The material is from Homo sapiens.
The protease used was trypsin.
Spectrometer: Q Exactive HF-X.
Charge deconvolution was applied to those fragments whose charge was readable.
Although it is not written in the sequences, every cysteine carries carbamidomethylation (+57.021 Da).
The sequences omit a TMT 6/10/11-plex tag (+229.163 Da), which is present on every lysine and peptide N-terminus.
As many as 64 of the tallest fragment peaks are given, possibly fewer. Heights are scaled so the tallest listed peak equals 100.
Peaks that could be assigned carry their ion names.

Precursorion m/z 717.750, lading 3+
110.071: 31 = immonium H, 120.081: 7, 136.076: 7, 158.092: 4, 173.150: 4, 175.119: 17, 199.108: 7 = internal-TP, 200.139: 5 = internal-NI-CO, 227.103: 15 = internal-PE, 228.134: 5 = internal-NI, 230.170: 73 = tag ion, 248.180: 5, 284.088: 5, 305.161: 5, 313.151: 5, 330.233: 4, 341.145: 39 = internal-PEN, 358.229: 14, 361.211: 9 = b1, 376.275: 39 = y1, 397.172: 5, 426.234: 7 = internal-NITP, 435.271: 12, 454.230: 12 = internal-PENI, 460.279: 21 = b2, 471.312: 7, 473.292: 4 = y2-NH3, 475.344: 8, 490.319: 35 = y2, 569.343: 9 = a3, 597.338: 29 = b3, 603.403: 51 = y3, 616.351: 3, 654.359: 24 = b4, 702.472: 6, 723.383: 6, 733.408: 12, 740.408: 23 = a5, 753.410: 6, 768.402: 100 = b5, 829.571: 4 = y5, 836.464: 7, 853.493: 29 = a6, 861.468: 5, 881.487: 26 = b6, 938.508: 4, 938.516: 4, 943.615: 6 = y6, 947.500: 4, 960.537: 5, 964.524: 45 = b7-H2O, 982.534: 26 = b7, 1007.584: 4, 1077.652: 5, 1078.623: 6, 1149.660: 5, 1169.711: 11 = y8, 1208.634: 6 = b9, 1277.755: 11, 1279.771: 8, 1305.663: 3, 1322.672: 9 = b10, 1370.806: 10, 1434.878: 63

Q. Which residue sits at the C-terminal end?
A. Lysine, K.

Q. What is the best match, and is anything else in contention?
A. MVHGNITPENIILNK 99%

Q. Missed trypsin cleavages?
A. None were missed.